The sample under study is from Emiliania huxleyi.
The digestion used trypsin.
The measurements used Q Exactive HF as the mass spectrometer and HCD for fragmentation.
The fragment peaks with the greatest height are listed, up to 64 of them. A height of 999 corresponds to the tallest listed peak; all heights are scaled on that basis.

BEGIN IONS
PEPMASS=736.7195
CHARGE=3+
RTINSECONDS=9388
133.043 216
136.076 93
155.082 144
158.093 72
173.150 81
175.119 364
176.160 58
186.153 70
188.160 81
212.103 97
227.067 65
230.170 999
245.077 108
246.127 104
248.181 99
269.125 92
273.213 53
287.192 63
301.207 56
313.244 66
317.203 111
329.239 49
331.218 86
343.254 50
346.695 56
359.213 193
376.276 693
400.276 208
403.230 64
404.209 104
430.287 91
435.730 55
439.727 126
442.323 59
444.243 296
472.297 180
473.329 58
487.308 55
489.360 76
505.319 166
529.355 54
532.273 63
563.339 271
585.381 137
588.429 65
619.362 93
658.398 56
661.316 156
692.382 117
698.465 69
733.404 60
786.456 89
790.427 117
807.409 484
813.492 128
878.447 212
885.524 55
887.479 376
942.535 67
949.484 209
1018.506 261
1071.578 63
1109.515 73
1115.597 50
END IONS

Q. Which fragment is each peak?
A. intact tag 230.170; y(1) 376.276; b(5) 807.409; y(6) 887.479; y(6) 2+ 444.243; b(3) 563.339; imm(C(cam)) 133.043; b(6) 878.447; b(7) 949.484; b(2) 400.276; y(2) 505.319; PG internal 155.082; b(4) 692.382; y(5) 790.427; ED internal 245.077; imm(Y) 136.076; y(3) 619.362; PGN internal 269.125; b(8) 1109.515; ED-H2O internal 227.067; b(1) 287.192; y(4) 733.404; y(2)-H2O 487.308; y(6)-NH3 2+ 435.730

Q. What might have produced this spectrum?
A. (+229.16)-GLYEDAAC(+57.02)IVPGNNEK(+229.16)
Conf.: 99%

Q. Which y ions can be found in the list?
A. y1, y2, y3, y4, y5 and y6.

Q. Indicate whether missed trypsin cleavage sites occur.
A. Count: 0.